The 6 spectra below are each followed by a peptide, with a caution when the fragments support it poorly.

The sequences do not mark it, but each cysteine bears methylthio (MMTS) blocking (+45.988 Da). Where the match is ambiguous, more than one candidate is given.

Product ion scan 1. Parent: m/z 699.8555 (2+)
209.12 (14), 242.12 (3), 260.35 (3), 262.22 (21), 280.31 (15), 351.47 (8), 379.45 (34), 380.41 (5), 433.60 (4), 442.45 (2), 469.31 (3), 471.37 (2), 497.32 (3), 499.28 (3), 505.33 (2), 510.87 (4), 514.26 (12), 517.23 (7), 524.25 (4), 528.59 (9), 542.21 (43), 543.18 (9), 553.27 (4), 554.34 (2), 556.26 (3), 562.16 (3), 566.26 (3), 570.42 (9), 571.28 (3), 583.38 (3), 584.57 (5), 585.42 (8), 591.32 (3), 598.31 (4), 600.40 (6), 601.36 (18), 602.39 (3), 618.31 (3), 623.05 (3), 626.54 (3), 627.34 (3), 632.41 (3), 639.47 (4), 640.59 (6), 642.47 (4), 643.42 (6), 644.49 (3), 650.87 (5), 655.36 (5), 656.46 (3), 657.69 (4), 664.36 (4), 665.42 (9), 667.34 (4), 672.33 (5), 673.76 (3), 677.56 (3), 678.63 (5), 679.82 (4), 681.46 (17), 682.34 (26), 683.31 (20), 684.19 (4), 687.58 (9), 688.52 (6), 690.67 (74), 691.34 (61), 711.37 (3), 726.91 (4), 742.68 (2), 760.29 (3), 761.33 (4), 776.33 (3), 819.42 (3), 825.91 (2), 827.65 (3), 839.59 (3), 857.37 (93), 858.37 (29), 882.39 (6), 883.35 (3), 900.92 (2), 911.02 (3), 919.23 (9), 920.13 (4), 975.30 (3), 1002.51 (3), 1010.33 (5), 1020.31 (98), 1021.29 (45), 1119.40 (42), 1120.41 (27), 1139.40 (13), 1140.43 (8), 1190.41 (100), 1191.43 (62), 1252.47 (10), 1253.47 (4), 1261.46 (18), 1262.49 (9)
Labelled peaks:
517.23	y4
760.29	y6 +NE
857.37	y7 +P
1020.31	y8 +Y
1119.40	y9 +V
1190.41	y10 +A
1261.46	y11 +A
209.12	b2 +HA
280.31	b3 +A
542.21	b5 +VY
882.39	b8 +PNE
1010.33	b9 +Q
1139.40	b10 +E
570.42	b10^2
1252.47	b11 +L
242.12	y2-H2O
499.28	y4-H2O
262.22	b3-H2O
524.25	b5-H2O
514.26	a5
690.67	precursor-H2O^2
543.18	b5+i
858.37	y7+i
883.35	b8+i
1021.29	y8+i
1120.41	y9+i
1140.43	b10+i
1191.43	y10+i
1253.47	b11+i
1262.49	y11+i
Rank 1: HAAVYPNEQELK
Reliability: 0.99
Lower-ranked matches: -
Elemental formula: C62H95N17O20
Cleavages seen: 10 of 11
Observed mass: 1397.696 Da

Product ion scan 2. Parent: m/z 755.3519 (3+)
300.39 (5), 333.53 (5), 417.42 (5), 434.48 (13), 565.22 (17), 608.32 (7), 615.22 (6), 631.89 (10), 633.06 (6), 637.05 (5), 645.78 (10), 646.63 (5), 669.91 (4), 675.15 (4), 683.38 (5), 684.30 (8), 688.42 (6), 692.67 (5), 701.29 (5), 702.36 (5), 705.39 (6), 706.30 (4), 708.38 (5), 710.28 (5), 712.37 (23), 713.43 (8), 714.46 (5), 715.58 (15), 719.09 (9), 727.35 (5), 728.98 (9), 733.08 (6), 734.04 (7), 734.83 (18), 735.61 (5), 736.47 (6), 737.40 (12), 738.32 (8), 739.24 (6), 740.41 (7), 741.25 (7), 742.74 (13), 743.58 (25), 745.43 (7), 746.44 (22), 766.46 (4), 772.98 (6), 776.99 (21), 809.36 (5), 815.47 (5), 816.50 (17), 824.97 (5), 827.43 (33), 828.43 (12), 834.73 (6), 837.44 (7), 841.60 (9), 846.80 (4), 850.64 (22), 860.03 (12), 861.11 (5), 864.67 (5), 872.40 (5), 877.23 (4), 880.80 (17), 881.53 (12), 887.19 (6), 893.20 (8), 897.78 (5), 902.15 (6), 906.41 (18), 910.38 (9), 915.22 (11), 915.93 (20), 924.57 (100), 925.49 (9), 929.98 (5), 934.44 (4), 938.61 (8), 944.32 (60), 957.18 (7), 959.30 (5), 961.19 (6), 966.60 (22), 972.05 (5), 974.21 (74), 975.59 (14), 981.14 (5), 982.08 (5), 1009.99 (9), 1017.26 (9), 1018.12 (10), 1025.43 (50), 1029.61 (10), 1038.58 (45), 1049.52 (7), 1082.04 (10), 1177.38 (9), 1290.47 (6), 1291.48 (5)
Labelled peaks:
434.48	y4
565.22	y5 +M
712.37	y6 +F
827.43	y7 +D
608.32	y10^2 +KIF
715.58	y12^2 +VD
772.98	y13^2 +D
816.50	y14^2 +S
880.80	y15^2 +E
924.57	y16^2 +S
974.21	y17^2 +V
1038.58	y18^2 +E
1082.04	y19^2 +S
934.44	b9
1049.52	b10 +D
1177.38	b11 +K
645.78	b12^2 +I
776.99	b14^2 +FD
850.64	b15^2 +F
966.60	b17^2 +MT
1009.99	b18^2 +S
809.36	y7-H2O
1029.61	y18-H2O^2
841.60	b15-H2O^2
906.41	a9
713.43	y6+i
828.43	y7+i
Rank 1: TSEVSESDVDKIFDFMTSAR
Reliability: 0.99
Lower-ranked matches: -
Elemental formula: C96H150N24O37S
Cleavages seen: 18 of 19
Observed mass: 2263.034 Da

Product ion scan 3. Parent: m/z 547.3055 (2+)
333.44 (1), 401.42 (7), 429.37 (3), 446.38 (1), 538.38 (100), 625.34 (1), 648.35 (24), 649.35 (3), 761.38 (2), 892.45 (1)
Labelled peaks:
648.35	y6
446.38	b4
429.37	b4-NH3
538.38	precursor-H2O^2
649.35	y6+i
Rank 1: QGFIPAAYVK
Reliability: 0.60
Lower-ranked matches: -
Observed mass: 1092.596 Da

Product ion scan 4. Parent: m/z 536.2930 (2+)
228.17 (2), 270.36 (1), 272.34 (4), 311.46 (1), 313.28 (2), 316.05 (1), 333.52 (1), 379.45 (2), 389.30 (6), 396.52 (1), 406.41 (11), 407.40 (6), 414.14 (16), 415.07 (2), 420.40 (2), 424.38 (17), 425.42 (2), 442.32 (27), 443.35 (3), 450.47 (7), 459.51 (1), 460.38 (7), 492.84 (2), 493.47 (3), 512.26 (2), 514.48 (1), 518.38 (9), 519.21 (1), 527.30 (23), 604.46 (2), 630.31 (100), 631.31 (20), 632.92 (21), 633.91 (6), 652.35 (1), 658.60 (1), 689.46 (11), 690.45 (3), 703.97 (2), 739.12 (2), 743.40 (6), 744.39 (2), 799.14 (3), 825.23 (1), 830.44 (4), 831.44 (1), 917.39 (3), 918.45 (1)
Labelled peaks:
630.31	y6
743.40	y7 +L
830.44	y8 +S
917.39	y9 +S
442.32	b5
652.35	b7 +PI
414.14	a5
527.30	precursor-H2O^2
443.35	b5+i
631.31	y6+i
744.39	y7+i
831.44	y8+i
918.45	y9+i
Rank 1: GPSSLPISASR
Reliability: 0.99
Lower-ranked matches: -
Elemental formula: C45H78N14O16
Cleavages seen: 5 of 10
Observed mass: 1070.571 Da

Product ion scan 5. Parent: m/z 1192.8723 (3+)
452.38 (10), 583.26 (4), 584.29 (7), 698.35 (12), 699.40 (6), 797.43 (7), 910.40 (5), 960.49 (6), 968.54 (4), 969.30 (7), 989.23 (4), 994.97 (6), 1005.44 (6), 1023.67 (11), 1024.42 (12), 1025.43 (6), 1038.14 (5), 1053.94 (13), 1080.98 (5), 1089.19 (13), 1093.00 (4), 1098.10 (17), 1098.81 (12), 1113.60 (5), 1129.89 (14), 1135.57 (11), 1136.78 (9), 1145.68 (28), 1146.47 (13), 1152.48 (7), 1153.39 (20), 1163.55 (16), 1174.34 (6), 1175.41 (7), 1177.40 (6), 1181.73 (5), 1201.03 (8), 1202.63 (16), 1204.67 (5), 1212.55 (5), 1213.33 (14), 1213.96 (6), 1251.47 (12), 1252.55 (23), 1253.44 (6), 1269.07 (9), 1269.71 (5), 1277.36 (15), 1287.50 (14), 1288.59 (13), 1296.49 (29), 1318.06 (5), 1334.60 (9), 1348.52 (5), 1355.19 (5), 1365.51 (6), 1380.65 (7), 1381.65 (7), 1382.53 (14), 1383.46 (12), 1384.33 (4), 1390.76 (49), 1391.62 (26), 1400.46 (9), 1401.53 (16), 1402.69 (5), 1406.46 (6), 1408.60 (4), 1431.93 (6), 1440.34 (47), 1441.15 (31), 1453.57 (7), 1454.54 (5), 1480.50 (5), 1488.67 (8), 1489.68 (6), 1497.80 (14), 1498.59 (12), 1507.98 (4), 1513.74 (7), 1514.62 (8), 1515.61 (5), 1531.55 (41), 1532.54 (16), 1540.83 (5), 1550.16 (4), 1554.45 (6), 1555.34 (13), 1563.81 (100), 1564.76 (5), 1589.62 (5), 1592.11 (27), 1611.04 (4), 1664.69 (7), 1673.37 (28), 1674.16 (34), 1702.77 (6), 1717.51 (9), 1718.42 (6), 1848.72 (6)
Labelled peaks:
452.38	y4
583.26	y5 +M
698.35	y6 +D
797.43	y7 +V
910.40	y8 +I
1024.42	y9 +N
1152.48	y10 +Q
1251.47	y11 +V
1382.53	y12 +M
994.97	y17^2
1023.67	y18^2 +G
1145.68	y20^2 +LM
1252.55	y22^2 +TL
1296.49	y23^2 +S
1702.77	y31^2
584.29	b6
1174.34	b12
1287.50	b13 +L
1400.46	b14 +L
1531.55	b15 +M
1717.51	b17 +GE
1005.44	b19^2 +EY
1098.10	b21^2 +NA
1163.55	b22^2 +M
1213.33	b23^2 +V
1277.36	b24^2 +Q
1334.60	b25^2 +N
1390.76	b26^2 +I
1440.34	b27^2 +V
1497.80	b28^2 +D
1592.11	b30^2 +MG
1673.37	b31^2 +Y
1365.51	y12-NH3
969.30	b10-NH3
1514.62	b15-NH3
1089.19	y19^2 or b21-H2O^2
699.40	y6+i
1025.43	y9+i
1288.59	b13+i
1383.46	y12+i
1515.61	b15-NH3+i
1532.54	b15+i
1718.42	b17+i
Rank 1: TAPSNISDAESTLLMGEEYNAMVQNIVDMGYGR
Reliability: 0.90
Lower-ranked matches: -
Elemental formula: C150H238N40O55S3
Cleavages seen: 22 of 32
Observed mass: 3575.595 Da

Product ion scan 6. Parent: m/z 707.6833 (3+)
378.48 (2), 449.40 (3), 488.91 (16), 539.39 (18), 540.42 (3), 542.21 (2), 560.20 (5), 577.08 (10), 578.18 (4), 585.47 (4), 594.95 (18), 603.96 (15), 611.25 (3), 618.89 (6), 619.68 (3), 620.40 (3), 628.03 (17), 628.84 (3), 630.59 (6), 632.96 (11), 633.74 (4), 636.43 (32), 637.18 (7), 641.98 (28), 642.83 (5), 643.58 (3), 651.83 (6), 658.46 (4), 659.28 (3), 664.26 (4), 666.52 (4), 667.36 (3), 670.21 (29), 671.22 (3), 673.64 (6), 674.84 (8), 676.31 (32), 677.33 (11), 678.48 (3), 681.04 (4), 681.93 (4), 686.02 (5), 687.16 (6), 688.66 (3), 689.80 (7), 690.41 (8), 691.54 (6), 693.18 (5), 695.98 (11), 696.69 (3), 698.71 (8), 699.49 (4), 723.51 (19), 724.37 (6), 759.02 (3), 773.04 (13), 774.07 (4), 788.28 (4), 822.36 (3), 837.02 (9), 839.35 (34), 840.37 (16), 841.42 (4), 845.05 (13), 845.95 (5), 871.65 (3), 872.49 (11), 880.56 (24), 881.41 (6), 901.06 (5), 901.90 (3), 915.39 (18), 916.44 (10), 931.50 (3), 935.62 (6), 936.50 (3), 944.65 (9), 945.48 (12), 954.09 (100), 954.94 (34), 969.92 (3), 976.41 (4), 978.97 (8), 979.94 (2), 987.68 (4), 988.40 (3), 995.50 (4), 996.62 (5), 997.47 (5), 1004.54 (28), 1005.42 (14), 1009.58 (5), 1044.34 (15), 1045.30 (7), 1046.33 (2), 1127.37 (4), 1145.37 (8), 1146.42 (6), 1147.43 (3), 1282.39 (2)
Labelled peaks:
577.08	y6
676.31	y7 +V
839.35	y8 +Y
976.41	y9 +H
488.91	y9^2
539.39	y10^2 +T
603.96	y11^2 +E
845.05	y15^2
880.56	y16^2 +A
954.09	y17^2 +F
636.43	y17^3
1004.54	y18^2 +T
670.21	y18^3
915.39	b8
1044.34	b9 +E
1145.37	b10 +T
641.98	b11^2 +H
723.51	b12^2 +Y
773.04	b13^2 +V
837.02	b14^2 +Q
872.49	b15^2 +A
944.65	b17^2 +GS
632.96	b11-H2O^2
978.97	b18-H2O^2
594.95	y11-H2O^2 or b16-H2O^3
578.18	y6+i
677.33	y7+i
840.37	y8+i
916.44	b8+i
1045.30	b9+i
1146.42	b10+i
Rank 1: ITFANRPDETHYVQAGSSK
Reliability: 0.99
Lower-ranked matches: -
Elemental formula: C92H141N27O31
Cleavages seen: 13 of 18
Observed mass: 2120.028 Da

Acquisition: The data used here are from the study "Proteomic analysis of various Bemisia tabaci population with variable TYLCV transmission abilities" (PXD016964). Sample from Bemisia tabaci. The sample: material: whole adult insects; medium: cotton seedlings. Proteolytic enzyme: trypsin. Source instrument: LTQ Orbitrap Velos. The fragment scans are low resolution (about ±0.5 m/z).